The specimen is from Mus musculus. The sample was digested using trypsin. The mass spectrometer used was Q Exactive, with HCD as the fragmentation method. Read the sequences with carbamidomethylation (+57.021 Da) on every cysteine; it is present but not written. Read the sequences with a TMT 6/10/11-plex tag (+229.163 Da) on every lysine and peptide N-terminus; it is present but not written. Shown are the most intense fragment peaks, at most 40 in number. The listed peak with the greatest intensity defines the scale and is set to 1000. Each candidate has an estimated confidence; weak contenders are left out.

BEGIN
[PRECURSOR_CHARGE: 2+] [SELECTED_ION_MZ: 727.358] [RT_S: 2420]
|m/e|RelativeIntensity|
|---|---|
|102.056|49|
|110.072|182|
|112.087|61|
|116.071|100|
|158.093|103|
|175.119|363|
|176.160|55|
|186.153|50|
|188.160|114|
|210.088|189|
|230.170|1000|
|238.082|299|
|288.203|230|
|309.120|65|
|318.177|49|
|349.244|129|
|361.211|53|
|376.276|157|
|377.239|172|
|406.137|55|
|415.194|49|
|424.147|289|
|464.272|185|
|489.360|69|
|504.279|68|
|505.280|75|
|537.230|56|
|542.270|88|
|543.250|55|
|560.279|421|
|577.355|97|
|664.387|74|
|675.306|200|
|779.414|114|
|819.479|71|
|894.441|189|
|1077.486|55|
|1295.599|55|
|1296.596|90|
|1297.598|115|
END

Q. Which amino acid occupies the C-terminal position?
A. Arginine [R].

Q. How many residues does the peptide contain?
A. Its length is 10 residues.

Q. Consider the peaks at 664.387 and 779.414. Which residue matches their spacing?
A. It works out to 115.027, which fits aspartate (D) (residue mass 115.027).

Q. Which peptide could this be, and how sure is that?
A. FSLSDDQQER
Conf.: near certain, 99%

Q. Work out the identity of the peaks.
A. [(175.12, "y1"), (560.28, "y4"), (675.31, "y5"), (1077.49, "y9"), (377.24, "b1"), (464.27, "b2"), (577.36, "b3"), (664.39, "b4"), (779.41, "b5"), (894.44, "b6"), (158.09, "y1-NH3"), (415.19, "y3-NH3"), (542.27, "y4-H2O"), (543.25, "y4-NH3"), (349.24, "a1"), (102.06, "imm(E)"), (112.09, "imm(R-NH3)"), (230.17, "cleaved tag")]